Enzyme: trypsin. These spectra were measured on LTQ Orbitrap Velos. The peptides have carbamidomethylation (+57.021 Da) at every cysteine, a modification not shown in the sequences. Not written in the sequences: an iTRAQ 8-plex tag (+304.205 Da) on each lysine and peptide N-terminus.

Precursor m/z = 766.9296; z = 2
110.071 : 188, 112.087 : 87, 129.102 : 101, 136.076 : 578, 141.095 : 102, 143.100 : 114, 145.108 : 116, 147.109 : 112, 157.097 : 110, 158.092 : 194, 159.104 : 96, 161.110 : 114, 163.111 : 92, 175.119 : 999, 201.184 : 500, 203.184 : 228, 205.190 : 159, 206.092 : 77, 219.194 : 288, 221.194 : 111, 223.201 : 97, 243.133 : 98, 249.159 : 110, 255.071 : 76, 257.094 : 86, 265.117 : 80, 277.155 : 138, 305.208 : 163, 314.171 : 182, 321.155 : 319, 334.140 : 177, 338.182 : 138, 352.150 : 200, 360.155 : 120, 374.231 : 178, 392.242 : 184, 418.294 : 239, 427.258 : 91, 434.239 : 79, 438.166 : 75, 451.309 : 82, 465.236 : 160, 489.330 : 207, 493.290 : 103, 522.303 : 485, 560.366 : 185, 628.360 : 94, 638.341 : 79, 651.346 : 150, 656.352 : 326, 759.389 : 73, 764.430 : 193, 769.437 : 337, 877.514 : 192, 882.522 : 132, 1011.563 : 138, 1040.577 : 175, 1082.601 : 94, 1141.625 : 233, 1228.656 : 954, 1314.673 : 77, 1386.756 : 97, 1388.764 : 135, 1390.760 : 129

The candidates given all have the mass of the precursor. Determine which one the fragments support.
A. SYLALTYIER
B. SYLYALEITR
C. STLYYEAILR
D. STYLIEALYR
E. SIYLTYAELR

D - STYLIEALYR. Ion matches (b and y): 3 for A, 3 for B, 7 for C, 15 for D and 5 for E.

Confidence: 99%
Assignments:
175.12 y1
338.18 y2
522.30 y4
651.35 y5
764.43 y6
877.51 y7
1040.58 y8
1141.63 y9
392.24 b1
493.29 b2
656.35 b3
769.44 b4
882.52 b5
1011.56 b6
1082.60 b7
158.09 y1-NH3
321.16 y2-NH3
434.24 y3-NH3
638.34 b3-H2O
628.36 a3
243.13 internal IE
249.16 internal YL-CO
265.12 internal TY
277.16 internal YL
314.17 internal IEA
427.26 internal LIEA
112.09 immonium R-NH3
136.08 immonium Y